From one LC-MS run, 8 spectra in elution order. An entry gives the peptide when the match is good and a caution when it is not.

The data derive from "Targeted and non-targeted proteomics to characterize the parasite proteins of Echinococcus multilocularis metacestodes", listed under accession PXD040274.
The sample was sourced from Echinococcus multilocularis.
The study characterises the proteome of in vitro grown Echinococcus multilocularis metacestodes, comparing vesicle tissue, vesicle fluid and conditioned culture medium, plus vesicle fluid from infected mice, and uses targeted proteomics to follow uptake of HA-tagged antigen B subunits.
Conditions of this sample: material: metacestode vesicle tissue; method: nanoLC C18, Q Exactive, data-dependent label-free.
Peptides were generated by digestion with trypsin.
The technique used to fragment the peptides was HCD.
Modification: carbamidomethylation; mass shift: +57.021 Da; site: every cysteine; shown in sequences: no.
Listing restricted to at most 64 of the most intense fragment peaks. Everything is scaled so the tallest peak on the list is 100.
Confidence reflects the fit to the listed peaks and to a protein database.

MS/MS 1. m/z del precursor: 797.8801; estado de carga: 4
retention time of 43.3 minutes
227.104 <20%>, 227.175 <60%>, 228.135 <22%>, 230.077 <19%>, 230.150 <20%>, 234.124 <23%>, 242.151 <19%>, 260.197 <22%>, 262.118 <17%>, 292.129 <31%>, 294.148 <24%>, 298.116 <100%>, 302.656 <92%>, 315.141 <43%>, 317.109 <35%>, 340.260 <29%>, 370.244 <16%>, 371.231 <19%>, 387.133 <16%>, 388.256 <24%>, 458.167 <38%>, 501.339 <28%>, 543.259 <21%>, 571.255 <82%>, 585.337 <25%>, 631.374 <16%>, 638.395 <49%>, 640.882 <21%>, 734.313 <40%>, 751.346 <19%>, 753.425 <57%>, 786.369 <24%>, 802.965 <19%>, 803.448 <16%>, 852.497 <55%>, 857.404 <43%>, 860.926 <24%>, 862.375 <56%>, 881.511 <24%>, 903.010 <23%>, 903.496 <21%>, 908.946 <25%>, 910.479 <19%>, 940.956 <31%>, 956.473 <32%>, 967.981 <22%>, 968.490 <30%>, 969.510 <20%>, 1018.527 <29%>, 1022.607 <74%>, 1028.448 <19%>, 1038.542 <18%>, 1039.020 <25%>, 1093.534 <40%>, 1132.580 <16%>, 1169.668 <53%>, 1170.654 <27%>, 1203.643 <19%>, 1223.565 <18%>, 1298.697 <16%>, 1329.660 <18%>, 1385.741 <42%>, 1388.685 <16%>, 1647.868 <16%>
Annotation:
  571.255 b5
  862.375 b7
  734.313 b6
  458.167 b4
  940.956 y17^2
  908.946 y17-CH4SO^2
  294.148 y2
  543.259 a5
  230.150 y2-CH4SO
  1028.448 b9-H2O
  1223.565 y10
  387.133 b3
Interpretation: CPEALYQPSFLGMEAVGIHETTFNSIM(ox)K with an M+2 precursor (confidence 85%)
Modified residues: oxidation on M27
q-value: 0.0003
Protein's organism: Echinococcus multilocularis

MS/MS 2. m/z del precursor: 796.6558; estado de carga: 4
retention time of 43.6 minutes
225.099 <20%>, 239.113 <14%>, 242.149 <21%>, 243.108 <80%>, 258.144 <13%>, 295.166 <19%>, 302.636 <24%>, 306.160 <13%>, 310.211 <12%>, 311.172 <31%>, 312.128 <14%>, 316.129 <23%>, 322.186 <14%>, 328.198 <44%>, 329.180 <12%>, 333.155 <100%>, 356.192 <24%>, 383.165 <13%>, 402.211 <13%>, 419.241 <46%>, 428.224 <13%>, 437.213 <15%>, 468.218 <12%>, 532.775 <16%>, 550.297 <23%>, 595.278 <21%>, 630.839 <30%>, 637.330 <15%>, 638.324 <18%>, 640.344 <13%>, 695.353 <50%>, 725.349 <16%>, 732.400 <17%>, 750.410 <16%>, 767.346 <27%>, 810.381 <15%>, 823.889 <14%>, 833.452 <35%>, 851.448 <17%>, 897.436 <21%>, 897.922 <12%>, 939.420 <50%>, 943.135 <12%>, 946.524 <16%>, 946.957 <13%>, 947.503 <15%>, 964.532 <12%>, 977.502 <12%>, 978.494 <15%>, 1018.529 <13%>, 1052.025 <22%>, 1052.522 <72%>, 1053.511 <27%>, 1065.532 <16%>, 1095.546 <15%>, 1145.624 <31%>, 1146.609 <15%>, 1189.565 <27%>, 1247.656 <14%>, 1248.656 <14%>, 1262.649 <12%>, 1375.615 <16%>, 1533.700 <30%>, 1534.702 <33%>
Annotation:
  243.108 b4
  1052.522 y8
  695.353 y5
  939.420 y7
  419.241 y3
  328.198 a5
  1534.702 y13+i
  1533.700 y13
  767.346 y13^2
  1189.565 y9
  356.192 b5
  1052.025 y18^2
  242.149 int GAL
  897.436 y15^2
  595.278 y9^2
  225.099 b4-H2O
  1375.615 y11
  1095.546 y19^2
  437.213 int GEHI
  810.381 y6
  239.113 int TH
  322.186 y2
  823.889 y14^2
  402.211 y3-NH3
  258.144 int SAV
  946.957 y16^2
  310.211 int PIV
  329.180 int GALS
  943.135 y26^3
Interpretation: GGGALSAVAATHSPIVFIGTGEHIEDFEPFR with an M+1 precursor (confidence 99%)
Modified residues: none
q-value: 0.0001
Protein's organism: Echinococcus multilocularis

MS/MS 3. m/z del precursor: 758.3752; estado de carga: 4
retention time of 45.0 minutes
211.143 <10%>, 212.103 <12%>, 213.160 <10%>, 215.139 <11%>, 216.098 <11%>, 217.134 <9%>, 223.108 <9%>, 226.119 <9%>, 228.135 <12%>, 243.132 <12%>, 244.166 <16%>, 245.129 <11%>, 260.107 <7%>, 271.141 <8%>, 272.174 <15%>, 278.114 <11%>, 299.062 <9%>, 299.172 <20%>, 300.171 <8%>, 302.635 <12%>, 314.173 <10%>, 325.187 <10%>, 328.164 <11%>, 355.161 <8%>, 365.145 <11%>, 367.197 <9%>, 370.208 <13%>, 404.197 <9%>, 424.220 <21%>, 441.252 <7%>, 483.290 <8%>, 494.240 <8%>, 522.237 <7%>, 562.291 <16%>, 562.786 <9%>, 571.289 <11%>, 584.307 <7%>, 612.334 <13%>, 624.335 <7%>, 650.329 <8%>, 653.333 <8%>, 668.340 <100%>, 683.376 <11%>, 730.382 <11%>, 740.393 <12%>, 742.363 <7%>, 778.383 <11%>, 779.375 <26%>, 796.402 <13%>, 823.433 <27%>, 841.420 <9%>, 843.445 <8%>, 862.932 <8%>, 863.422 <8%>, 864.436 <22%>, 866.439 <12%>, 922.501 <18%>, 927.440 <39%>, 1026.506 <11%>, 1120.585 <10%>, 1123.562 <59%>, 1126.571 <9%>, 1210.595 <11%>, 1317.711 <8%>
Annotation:
  668.340 y6
  1123.562 y10
  927.440 y8
  823.433 b9-H2O
  779.375 y7-NH3
  424.220 y4
  299.172 b3
  922.501 b10-H2O
  562.291 y10^2
  272.174 int WI-CO
  370.208 b4
  612.334 b6
  796.402 y7
  740.393 b8
  243.132 int LE
  216.098 int NT
  683.376 b7
  1210.595 y11
  278.114 int YN
  365.145 int SYN
  215.139 int LE-CO
  245.129 int PF
  571.289 y5
  1026.506 y9
  314.173 int ALE
  217.134 int PF-CO
  226.119 int QP
  367.197 y3
  483.290 b5
  300.171 int WI
  271.141 int AQA
  260.107 int MQ
  522.237 int PFGGY
Interpretation: VAQALEAGTVWIN(deam)SYNTSPVMQPFGGYK with an M+1 precursor (confidence 40%); VAQALEAGTVWINSYN(deam)TSPVMQPFGGYK with an M+1 precursor (confidence 35%); VAQALEAGTVWINSYNTSPVMQPFGGYK with an M+2 precursor (confidence 10%)
A deamidated peptide is hard to tell from a heavier isotope of the unmodified one.
Protein's organism: Echinococcus multilocularis

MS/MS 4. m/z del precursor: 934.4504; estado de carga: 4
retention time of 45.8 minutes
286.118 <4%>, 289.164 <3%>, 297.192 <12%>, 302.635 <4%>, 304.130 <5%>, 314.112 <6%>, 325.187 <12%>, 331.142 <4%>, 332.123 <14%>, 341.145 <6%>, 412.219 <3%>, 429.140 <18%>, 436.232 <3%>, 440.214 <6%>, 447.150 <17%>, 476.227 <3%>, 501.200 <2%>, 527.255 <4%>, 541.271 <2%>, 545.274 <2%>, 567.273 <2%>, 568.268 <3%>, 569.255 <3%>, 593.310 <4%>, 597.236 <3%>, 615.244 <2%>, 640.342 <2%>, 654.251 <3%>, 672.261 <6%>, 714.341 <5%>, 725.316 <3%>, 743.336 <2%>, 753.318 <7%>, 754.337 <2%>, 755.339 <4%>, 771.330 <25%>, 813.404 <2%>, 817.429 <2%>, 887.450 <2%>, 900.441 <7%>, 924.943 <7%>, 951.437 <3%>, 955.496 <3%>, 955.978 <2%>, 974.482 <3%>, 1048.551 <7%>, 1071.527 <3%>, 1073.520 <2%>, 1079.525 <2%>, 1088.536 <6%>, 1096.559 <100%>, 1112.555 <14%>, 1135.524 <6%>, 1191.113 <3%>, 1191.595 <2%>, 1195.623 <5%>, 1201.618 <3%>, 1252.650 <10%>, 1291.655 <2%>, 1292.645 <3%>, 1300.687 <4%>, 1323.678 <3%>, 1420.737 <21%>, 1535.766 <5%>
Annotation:
  1135.524 y9
  1088.536 b10
  1300.687 b12
  593.310 y4
  1071.527 y9-CH4SO
  1201.618 b11
  951.437 y7
  476.227 y7^2
  974.482 b9
  568.268 y9^2
  545.274 b5-NH3
Interpretation: KVGYNPDTVNIVPISGWVGDN(deam)MLEPSPNM(ox)PWYK (confidence 55%); KVGYNPDTVNIVPISGWVGDNMLEPSPNM(ox)PWYK with an M+1 precursor (confidence 5%)
A deamidated peptide is hard to tell from a heavier isotope of the unmodified one.

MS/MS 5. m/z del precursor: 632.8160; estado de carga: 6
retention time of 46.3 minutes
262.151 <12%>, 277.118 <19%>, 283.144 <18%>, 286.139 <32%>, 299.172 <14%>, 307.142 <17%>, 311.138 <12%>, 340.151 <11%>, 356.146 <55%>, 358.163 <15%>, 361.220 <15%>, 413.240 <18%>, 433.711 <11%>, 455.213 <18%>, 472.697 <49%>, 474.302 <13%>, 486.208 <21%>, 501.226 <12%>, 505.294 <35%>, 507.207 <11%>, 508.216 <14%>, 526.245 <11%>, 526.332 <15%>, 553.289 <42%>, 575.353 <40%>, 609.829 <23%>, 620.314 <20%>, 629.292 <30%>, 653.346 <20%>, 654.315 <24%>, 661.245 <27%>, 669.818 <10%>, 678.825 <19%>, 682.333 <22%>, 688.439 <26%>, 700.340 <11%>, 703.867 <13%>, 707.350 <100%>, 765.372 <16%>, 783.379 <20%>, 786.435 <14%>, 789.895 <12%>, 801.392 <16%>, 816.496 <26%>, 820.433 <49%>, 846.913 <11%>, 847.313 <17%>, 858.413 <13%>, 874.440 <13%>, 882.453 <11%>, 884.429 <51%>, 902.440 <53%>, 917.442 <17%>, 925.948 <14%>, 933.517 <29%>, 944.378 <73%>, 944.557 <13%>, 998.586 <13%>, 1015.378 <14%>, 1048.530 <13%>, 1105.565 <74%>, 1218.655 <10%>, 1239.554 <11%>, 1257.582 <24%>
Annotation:
  707.350 y6
  1105.565 y10
  356.146 int PEE
  902.440 b8
  884.429 b8-H2O
  820.433 y7
  553.289 y10^2
  505.294 y4
  286.139 int IGD
  629.292 b11^2
  933.517 y8
  1257.582 b11
  609.829 y11^2
  682.333 b6-H2O
  486.208 b4-H2O
  620.314 y5
  653.346 y12^2
  783.379 b7-H2O
  678.825 b12^2
  455.213 int PEEV
  917.442 y18-NH3^2
  801.392 b7
  358.163 int EEV
  925.948 y18^2
  299.172 int VAQ
  874.440 a8
  703.867 y13^2
  789.895 y15^2
  340.151 int EEV-H2O
  846.913 y16^2
  700.340 b6
  1218.655 y11
  669.818 b12-H2O^2
Interpretation: EMSRPVTTPEEVAQVATISANGDTSIGDLISDAMKR with an M+2 precursor (confidence 85%); EMSRPVTTPEEVAQ(deam)VATISANGDTSIGDLISDAMKR with an M+1 precursor (confidence 10%)
A deamidated peptide is hard to tell from a heavier isotope of the unmodified one.
Modified residues: none
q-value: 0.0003
Protein's organism: Echinococcus multilocularis

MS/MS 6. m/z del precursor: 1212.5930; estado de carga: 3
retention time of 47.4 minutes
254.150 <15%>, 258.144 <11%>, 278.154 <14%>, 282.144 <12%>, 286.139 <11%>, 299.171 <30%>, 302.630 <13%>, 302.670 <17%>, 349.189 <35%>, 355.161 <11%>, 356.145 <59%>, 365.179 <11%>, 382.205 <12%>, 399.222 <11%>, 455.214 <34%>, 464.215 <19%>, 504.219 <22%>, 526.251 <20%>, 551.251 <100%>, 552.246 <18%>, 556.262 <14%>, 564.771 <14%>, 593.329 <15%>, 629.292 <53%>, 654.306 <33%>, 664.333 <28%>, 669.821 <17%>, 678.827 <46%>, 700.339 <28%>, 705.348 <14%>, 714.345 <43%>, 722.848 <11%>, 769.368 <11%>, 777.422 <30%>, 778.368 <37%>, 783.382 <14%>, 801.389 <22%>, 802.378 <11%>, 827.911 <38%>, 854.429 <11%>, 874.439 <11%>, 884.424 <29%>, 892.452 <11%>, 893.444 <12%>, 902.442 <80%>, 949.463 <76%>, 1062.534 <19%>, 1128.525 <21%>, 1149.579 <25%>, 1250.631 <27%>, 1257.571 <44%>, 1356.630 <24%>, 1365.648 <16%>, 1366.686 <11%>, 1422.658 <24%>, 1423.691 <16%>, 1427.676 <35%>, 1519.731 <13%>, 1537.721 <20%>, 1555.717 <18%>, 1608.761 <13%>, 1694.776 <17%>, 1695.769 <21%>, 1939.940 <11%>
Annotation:
  551.251 y5
  902.442 b8
  949.463 y9
  356.145 int PEE
  629.292 b11^2
  678.827 b12^2
  1257.571 b11
  714.345 b13^2
  827.911 b15^2
  778.368 b14^2
  349.189 y3
  1427.676 b13
  455.214 int PEEV
  654.306 int PEEVAQ
  777.422 y7
  299.171 int VAQ
  884.424 b8-H2O
  664.333 y6
  700.339 b6
  1250.631 y12
  1149.579 y11
  1356.630 b12
  1422.658 y14
  504.219 b4
  801.389 b7
  1695.769 y17+i
  1128.525 b10
  1537.721 b14-H2O
  526.251 int PEEVA
  1062.534 y10
  464.215 y4
  1555.717 b14
  1694.776 y17
  669.821 b12-H2O^2
  1365.648 y13
  564.771 b10^2
  556.262 b10-NH3^2
  705.348 b13-H2O^2
  278.154 y2
  783.382 b7-H2O
  399.222 int PVTT
  769.368 b14-H2O^2
  892.452 y8
  874.439 y8-H2O
  854.429 b16-H2O^2
  286.139 int IGD
  1366.686 y27^2
  258.144 int SIG
Interpretation: EMSRPVTTPEEVAQVATISANGDTSIGDLISDAMK with an M+2 precursor (confidence 80%); EMSRPVTTPEEVAQVATISAN(deam)GDTSIGDLISDAMK with an M+1 precursor (confidence 20%)
A deamidated peptide is hard to tell from a heavier isotope of the unmodified one.
Protein's organism: Echinococcus multilocularis

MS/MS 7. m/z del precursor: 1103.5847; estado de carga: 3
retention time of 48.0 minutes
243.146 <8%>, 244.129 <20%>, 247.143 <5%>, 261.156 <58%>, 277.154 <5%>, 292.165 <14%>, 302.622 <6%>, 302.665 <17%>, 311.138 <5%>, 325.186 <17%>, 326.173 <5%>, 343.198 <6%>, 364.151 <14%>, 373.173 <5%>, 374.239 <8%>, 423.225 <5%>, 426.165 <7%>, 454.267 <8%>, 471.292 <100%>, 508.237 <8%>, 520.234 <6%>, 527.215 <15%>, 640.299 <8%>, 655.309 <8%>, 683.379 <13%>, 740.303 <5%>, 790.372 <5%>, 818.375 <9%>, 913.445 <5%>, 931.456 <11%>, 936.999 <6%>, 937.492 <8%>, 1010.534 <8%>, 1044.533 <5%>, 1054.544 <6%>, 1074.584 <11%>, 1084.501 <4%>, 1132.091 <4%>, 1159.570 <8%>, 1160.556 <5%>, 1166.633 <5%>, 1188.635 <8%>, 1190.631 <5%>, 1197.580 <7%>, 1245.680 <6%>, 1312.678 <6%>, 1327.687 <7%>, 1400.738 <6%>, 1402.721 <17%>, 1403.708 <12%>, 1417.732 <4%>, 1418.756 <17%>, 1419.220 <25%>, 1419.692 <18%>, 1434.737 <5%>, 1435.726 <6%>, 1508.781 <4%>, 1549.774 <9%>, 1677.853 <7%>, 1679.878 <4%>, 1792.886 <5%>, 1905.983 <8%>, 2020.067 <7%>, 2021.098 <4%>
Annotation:
  471.292 y4
  261.156 y2
  244.129 y2-NH3
  325.186 int PLN
  527.215 int TDFY
  292.165 b2
  364.151 int TDF
  683.379 y6
  931.456 b7
  1074.584 y18^2
  818.375 b6
  1188.635 y20^2
  937.492 y16^2+i
  1159.570 b9
  655.309 b5
  508.237 b4
  454.267 y4-NH3
  243.146 y2-H2O
  374.239 y3
  1010.534 y17^2
  426.165 int DFY
  2020.067 y17
  936.999 y16^2
  1312.678 b21^2
  311.138 int FY
  790.372 a6
  913.445 b7-H2O
  1044.533 b8
  1434.737 b11
  423.225 int PDPL
  326.173 int DPL
  277.154 int YI
  1132.091 y19^2
  1417.732 b11-NH3
Interpretation: YKTDFYILDKFPLAIRPFYTMPDPLNK with an M+2 precursor (confidence 99%)
Modified residues: none
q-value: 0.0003
Protein's organism: Echinococcus multilocularis

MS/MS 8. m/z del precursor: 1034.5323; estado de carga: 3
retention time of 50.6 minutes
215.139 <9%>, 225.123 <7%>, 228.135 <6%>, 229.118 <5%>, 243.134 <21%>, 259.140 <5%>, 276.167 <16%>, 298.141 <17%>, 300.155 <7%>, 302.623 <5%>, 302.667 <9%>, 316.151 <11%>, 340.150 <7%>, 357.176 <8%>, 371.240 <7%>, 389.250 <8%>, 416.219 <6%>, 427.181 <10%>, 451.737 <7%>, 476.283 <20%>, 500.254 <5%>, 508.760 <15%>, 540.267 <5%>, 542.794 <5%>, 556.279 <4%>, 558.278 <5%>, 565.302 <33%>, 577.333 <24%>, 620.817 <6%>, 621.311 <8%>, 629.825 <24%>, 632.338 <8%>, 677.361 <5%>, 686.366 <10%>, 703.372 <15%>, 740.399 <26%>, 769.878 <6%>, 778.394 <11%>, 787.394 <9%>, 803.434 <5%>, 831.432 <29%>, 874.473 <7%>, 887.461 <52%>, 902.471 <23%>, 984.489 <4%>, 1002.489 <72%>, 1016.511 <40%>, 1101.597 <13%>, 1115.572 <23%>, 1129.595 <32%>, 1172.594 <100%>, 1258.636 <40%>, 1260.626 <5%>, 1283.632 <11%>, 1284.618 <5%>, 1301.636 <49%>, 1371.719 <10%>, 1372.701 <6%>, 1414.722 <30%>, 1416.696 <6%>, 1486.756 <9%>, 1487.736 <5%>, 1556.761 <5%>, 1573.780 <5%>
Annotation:
  1172.594 y10
  1002.489 y8
  887.461 y7
  1301.636 y11
  1258.636 b12
  1016.511 b10
  565.302 b11^2
  1129.595 b11
  1414.722 y12
  831.432 b8
  740.399 y6
  577.333 y5
  629.825 b12^2
  902.471 b9
  1115.572 y9
  243.134 int IE
  476.283 y4
  298.141 int IDS-H2O
  276.167 y2
  703.372 b7
  508.760 b10^2
  1101.597 a11
  778.394 b15-H2O^2
  1283.632 y11-H2O
  316.151 int IDS
  686.366 b13^2
  1371.719 b13
  787.394 b15^2
  215.139 int TL
  1486.756 b14
  621.311 b12-NH3^2
  632.338 b6
  389.250 y3
  357.176 int NIE
  451.737 b9^2
  874.473 a9
  371.240 b3
  225.123 int IE-H2O
  300.155 int LEG
  228.135 int NI
  620.817 b12-H2O^2
  416.219 b8^2
  229.118 int ID
  1573.780 b15
  677.361 b13-H2O^2
  803.434 a8
  1556.761 b15-NH3
  1284.618 y11-NH3
  259.140 y2-NH3
Interpretation: RTLSSSAQANIEIDSLLEGIDFYTSITR with an M+1 precursor (confidence 99%)
Modified residues: none
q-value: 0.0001